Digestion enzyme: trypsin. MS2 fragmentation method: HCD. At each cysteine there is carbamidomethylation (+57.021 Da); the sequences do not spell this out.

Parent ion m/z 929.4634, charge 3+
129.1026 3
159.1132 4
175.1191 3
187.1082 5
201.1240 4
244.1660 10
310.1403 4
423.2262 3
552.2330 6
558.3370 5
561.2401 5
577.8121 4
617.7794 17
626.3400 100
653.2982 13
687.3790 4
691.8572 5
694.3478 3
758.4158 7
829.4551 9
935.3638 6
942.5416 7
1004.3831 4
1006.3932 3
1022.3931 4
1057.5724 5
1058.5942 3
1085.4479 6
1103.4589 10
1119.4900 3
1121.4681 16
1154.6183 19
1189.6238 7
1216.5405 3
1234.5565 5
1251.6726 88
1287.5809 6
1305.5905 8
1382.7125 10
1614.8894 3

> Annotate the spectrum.
y12 2+ (626.3400), y12 (1251.6726), y11 (1154.6183), b10 (1121.4681), y13 (1382.7125), b10-H2O (1103.4589), y8 (829.4551), b12 (1305.5905), y7 (758.4158), y9 (942.5416), b12-H2O (1287.5809), b8 (935.3638), b11 (1234.5565), y13 2+ (691.8572), y10 (1057.5724), y5 (558.3370), b2 (187.1082), internal-PPD (310.1403), y6 (687.3790), y11 2+ (577.8121), b9 (1022.3931), a2 (159.1132), b9-H2O (1004.3831), y1 (175.1191), internal-PPDI (423.2262), b11-H2O (1216.5405)

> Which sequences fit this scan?
SVLEDM[+15.9949]EDSVLAVMPPDIAAEAQALR
Chance of being right: 99%

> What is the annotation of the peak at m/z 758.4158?
Peak m/z 758.4158 -> y7: the last 7 residues (AEAQALR), charge 1+.

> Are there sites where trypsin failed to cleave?
Missed sites: 0.

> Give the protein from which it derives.
E3 ubiquitin-protein ligase HUWE1 (HUWE1, Q7Z6Z7), residues 3072 to 3097.

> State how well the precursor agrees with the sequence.
Since the calculated m/z is 929.4577, the error works out to +6.1 ppm.